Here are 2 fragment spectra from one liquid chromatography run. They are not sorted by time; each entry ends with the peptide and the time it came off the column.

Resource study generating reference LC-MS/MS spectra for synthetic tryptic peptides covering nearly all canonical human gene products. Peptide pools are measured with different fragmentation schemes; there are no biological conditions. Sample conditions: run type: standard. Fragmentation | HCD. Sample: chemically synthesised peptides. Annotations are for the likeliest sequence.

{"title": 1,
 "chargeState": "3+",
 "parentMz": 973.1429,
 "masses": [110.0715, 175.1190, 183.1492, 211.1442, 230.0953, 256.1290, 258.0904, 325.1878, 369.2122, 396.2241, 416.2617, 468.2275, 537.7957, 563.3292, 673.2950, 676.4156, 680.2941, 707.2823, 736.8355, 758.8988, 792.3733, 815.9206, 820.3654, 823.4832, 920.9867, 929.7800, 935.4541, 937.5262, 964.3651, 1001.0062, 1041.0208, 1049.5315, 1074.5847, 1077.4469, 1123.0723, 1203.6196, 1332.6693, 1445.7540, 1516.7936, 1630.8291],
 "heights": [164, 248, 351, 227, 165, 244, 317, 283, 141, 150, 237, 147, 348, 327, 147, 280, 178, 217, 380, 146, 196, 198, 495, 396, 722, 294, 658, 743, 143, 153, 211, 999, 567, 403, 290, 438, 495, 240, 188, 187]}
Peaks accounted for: 1049.5315 [y17(2+)], 937.5262 [y7], 920.9867 [y15(2+)], 935.4541 [y24(3+)], 1074.5847 [y8], 820.3654 [b8], 1332.6693 [y10], 1203.6196 [y9], 1077.4469 [b10], 823.4832 [y6], 183.1492 [a2], 537.7957 [y8(2+)], 563.3292 [y4], 258.0904 [int. PC[Carbamidomethyl]], 1123.0723 [y18(2+)], 325.1878 [int. PLN], 676.4156 [y5], 175.1190 [y1], 256.1290 [int. PGT], 1445.7540 [y11], 416.2617 [y3], 211.1442 [b2], 1041.0208 [y17-17(2+)], 815.9206 [y13(2+)], 792.3733 [a8], 1516.7936 [y12], 1630.8291 [y13], 230.0953 [int. PC[Carbamidomethyl]-28], 110.0715 [immonium H], 1001.0062 [y16(2+)], 396.2241 [int. PLNA], 673.2950 [b7], 468.2275 [int. PC[Carbamidomethyl]PL], 758.8988 [y12(2+)], 369.2122 [b4]
Top candidate: LPGTSGC[Carbamidomethyl]FPC[Carbamidomethyl]PLNALEEHNFLFQLR
Confidence: confident, 98%
Could also be: none found
Eluted at 56.2 min

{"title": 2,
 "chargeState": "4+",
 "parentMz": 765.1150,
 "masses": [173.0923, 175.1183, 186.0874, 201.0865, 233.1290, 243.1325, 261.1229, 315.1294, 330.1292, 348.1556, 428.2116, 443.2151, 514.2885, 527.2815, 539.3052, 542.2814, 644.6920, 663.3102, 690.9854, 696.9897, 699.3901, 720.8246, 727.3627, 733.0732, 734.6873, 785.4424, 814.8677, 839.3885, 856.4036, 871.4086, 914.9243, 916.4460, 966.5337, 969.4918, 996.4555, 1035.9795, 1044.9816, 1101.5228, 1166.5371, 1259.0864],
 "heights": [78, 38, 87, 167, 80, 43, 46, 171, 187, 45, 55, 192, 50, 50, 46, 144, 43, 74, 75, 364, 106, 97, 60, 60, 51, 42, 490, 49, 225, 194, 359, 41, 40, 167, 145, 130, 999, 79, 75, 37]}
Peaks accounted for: 1044.9816 [y17(2+)], 814.8677 [y13(2+)], 696.9897 [y17(3+)], 914.9243 [y15(2+)], 856.4036 [b8], 871.4086 [y14(2+)], 443.2151 [b4], 330.1292 [b3], 315.1294 [int. GQE], 969.4918 [b9], 201.0865 [b2], 996.4555 [y16(2+)], 542.2814 [b5], 1035.9795 [y17-18(2+)], 720.8246 [y11(2+)], 186.0874 [int. GQ], 233.1290 [int. PY-28], 1101.5228 [y18(2+)], 173.0923 [a2], 663.3102 [y10(2+)], 727.3627 [b7], 428.2116 [int. GQEL], 734.6873 [y18(3+)], 514.2885 [a5], 839.3885 [y21(3+)], 539.3052 [y4], 261.1229 [int. PY], 348.1556 [int. PYS], 243.1325 [int. EL], 785.4424 [y6], 175.1183 [y1]
Top candidate: AEELVGQELPYSLTSDNC[Carbamidomethyl]EHFVNHLR
Confidence: confident, 99%
Could also be: none found
Eluted at 40.6 min